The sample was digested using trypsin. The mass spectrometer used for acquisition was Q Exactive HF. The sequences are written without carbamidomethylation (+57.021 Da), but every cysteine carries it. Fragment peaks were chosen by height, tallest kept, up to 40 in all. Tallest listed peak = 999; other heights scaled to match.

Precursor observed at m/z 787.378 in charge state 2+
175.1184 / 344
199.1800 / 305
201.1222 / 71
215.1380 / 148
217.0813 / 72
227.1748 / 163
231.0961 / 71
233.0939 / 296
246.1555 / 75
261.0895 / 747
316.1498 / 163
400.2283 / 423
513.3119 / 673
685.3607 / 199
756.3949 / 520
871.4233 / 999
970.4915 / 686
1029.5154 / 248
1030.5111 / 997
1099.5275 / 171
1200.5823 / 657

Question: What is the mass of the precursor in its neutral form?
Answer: 1572.741 Da [(m/z − 1.00728) × 2].

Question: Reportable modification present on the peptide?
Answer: No, nothing to report.

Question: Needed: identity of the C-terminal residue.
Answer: The residue is arginine (R).

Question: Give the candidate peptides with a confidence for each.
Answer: TMIEEVDAGDLPGAR - confident, 99%

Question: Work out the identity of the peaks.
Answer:
| m/z | ion |
|---|---|
| 871.4233 | y9 |
| 970.4915 | y10 |
| 513.3119 | y5 |
| 756.3949 | y8 |
| 400.2283 | y4 |
| 175.1184 | y1 |
| 233.0939 | b2 |
| 685.3607 | y7 |
| 1099.5275 | y11 |
| 246.1555 | y2 |

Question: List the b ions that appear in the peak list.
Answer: b2.